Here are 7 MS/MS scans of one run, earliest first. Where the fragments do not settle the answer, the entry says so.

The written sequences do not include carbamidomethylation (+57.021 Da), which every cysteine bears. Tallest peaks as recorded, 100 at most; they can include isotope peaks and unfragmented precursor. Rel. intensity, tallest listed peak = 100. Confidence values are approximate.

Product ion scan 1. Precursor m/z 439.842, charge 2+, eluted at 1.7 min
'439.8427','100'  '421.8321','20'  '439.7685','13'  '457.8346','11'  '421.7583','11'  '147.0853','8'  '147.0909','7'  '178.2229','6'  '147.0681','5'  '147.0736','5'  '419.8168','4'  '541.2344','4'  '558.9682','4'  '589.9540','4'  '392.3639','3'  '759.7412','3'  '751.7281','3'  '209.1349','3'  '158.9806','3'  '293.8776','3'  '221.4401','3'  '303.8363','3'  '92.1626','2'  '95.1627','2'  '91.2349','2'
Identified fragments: none
Rank 1: unidentified
Measured neutral mass: 877.669 Da

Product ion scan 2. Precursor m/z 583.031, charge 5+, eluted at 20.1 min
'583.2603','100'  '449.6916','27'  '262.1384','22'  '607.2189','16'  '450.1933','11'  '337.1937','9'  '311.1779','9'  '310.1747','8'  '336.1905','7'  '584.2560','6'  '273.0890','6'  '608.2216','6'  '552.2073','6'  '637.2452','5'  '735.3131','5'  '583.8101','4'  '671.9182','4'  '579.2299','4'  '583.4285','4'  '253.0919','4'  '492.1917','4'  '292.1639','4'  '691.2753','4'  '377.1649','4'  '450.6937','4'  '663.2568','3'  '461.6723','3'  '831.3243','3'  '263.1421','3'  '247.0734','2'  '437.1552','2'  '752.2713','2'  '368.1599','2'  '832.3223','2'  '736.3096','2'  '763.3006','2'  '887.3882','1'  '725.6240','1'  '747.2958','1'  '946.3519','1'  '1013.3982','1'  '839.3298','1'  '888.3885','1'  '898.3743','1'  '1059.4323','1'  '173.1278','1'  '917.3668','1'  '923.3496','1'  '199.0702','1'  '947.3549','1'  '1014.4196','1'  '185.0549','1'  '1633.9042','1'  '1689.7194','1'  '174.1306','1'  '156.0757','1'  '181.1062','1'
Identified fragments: none
Rank 1: unknown
Measured neutral mass: 2910.119 Da

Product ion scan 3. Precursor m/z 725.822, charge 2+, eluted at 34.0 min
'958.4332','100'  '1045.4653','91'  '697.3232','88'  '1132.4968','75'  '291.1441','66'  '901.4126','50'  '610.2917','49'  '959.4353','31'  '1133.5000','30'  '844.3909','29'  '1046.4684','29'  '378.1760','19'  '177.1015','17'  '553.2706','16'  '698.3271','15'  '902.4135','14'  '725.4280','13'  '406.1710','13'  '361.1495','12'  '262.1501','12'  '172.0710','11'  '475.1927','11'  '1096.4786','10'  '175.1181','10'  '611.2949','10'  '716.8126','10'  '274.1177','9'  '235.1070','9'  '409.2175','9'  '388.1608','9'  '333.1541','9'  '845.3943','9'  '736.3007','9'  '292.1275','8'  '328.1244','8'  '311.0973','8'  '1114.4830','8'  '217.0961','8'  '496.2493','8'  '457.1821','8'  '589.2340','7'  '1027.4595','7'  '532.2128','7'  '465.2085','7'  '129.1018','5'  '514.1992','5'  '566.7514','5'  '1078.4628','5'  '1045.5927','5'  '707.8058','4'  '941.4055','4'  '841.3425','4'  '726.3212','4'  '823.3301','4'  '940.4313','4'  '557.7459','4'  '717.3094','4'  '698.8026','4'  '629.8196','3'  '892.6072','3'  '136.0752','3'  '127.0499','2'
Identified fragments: none
Rank 1: unknown
Measured neutral mass: 1449.629 Da

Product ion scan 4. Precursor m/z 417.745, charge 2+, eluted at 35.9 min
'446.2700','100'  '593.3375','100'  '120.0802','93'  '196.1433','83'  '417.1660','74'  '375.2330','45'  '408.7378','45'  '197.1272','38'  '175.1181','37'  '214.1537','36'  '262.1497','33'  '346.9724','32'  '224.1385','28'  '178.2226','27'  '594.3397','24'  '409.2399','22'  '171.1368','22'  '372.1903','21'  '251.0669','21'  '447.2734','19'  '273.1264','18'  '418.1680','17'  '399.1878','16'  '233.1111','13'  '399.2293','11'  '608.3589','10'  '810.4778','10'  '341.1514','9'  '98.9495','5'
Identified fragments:
120.0802,immonium F
175.1181,y1
214.1537,a2
224.1385,b2-18
262.1497,y2
372.1903,b3-17
375.2330,y3
408.7378,precursor-18^2
409.2399,precursor-18^2 isotope
446.2700,y4
447.2734,y4 isotope
593.3375,y5
594.3397,y5 isotope
Rank 1: QLFALSR
Match confidence: 0.90
Mods: none
Intensity explained: 60%
Measured neutral mass: 833.475 Da

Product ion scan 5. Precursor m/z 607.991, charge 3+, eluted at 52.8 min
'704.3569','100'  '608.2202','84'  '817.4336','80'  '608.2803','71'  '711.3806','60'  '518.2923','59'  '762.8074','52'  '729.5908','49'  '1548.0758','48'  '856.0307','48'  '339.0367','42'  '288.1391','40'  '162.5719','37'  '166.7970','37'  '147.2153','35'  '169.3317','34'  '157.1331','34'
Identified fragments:
518.2923,y4
704.3569,y6
711.3806,y12^2
817.4336,y7
Rank 1: ASELTLDKFIDAETLR
Match confidence: 0.90
Mods: none
Intensity explained: 33%
Measured neutral mass: 1820.951 Da

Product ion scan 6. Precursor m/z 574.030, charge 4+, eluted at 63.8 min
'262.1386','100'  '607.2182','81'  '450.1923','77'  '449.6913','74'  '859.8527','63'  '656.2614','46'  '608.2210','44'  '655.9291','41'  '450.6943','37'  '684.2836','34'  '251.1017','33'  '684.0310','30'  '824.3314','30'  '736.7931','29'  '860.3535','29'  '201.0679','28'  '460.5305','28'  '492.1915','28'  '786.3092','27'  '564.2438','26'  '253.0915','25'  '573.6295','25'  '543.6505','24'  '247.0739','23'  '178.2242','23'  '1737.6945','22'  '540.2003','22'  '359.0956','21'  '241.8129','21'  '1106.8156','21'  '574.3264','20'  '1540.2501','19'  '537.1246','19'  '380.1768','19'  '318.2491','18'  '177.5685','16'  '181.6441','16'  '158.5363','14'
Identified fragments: none
Rank 1: no reliable match
Measured neutral mass: 2292.091 Da

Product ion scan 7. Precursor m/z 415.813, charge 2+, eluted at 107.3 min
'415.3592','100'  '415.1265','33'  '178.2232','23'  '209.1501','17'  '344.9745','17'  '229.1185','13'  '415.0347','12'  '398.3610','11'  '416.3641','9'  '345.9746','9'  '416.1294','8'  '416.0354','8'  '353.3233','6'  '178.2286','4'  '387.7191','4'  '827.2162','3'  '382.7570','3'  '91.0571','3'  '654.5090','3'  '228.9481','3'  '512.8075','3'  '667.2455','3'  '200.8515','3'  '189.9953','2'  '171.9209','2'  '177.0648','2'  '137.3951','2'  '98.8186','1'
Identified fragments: none
Rank 1: unassigned
Measured neutral mass: 829.611 Da

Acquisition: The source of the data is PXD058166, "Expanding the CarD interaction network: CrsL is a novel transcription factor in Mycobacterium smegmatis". Taxonomy: Mycolicibacterium smegmatis. Recorded for this sample: material: cells; genotype: CarD-FLAG; treatment: anhydrotetracycline induction; dose: 1 ng/mL anhydrotetracycline; time: stationary phase (24 h); medium: Middlebrook 7H9 with 0.2% glycerol and 0.05% Tween 80; extract: anti-FLAG immunoprecipitation eluate. Digestion enzyme: trypsin. The measurements used Orbitrap Fusion Lumos as the mass spectrometer and HCD for fragmentation.